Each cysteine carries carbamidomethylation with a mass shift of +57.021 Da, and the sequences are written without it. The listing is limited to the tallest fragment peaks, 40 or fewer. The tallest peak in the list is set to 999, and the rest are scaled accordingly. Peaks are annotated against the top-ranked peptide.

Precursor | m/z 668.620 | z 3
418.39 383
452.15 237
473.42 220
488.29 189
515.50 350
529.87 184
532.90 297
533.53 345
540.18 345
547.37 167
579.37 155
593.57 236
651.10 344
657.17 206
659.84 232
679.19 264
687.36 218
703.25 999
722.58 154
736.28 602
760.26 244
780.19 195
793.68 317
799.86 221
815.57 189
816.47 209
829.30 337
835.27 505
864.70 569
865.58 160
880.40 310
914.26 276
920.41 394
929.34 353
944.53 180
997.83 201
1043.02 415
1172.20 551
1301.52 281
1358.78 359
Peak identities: y4+ at 418.39, y7+ +GLD at 703.25, y15++ at 835.27, b8+ at 914.26, b10+ +EE at 1172.20, b11+ +E at 1301.52, b11++ at 651.10, b13++ +GL at 736.28, b14++ +D at 793.68, b15++ +A at 829.30, b16++ +A at 864.70, b17++ +E at 929.34, b9-H3PO4++ at 473.42, b13-H3PO4++ at 687.36, b15-H3PO4++ at 780.19, b17-H3PO4++ at 880.40, b17-H2O++ at 920.41
Peptide call: NYGDLS(ph)ALEEEGLDAAEK, high, 85% / NY(ph)GDLSALEEEGLDAAEK, very low, 5%
Too few site-determining ions to place the modification firmly.
Mods: phosphorylation on S6
Molecular formula: C81H127N20O37P
Explained intensity: 55%
Backbone bonds with an ion: 9 of 17
Neutral mass: 2002.838 Da
Stretches of unproven order: N1-G3, D4-L8, G12-L13

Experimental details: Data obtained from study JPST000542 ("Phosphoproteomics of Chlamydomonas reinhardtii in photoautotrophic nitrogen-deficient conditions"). Recorded for this sample: organism: Chlamydomonas reinhardtii; material: cells; genotype: wild type; medium: photoautotrophic, nitrogen-deficient, air with 5% CO2. Proteins were subjected to digestion with trypsin. Data acquired on LTQ Orbitrap. Fragment tolerance: 0.5 m/z.